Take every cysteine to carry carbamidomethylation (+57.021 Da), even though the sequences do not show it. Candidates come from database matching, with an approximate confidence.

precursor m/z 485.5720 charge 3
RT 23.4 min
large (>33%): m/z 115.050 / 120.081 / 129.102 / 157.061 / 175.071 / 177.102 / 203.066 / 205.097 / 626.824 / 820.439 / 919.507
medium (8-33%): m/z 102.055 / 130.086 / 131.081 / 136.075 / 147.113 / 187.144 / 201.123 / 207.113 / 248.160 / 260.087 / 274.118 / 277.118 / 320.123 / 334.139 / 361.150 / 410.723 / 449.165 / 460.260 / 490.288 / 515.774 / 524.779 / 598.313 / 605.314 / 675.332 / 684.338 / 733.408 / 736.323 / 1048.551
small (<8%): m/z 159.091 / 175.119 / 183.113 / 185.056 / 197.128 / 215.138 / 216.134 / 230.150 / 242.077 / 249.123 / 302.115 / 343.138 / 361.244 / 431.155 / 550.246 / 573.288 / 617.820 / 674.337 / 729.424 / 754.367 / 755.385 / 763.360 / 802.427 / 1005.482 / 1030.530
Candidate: SDGFEVSKDELTK
Est. probability: 99%
Next best: nothing close
Mods: none; Elemental formula: C62H99N15O25; Calculated monoisotopic mass: 1453.6937 Da; Precursor neutral mass: 1453.694 Da; Residues the ladder does not order: none
Matched peaks:
102.055 imm(E)
120.081 imm(F)
129.102 y(1)-H2O
130.086 y(1)-NH3
147.113 y(1)
175.071 a(2)
177.102 internal-GF-CO
185.056 b(2)-H2O
187.144 internal-LT-CO
197.128 internal-LT-H2O
203.066 b(2)
205.097 internal-GF
215.138 internal-LT
216.134 internal-SK
230.150 y(2)-H2O
242.077 b(3)-H2O
248.160 y(2)
249.123 internal-FE-CO
260.087 b(3)
277.118 internal-FE
320.123 internal-DGF
334.139 internal-GFE
361.244 y(3)
410.723 y(7)(2+)
449.165 internal-DGFE
460.260 y(8)(2+)
490.288 y(4)
515.774 y(9)-H2O(2+)
524.779 y(9)(2+)
598.313 y(10)(2+)
605.314 y(5)
617.820 y(11)-H2O(2+)
626.824 y(11)(2+)
675.332 y(12)-H2O(2+)
684.338 y(12)(2+)
733.408 y(6)
802.427 y(7)-H2O
820.439 y(7)
919.507 y(8)
1048.551 y(9)

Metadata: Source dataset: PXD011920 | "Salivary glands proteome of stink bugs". Sample details: material: salivary glands (mature females); extract: soluble protein, trypsin digest. The protease here was trypsin. Instrument | Q Exactive Plus.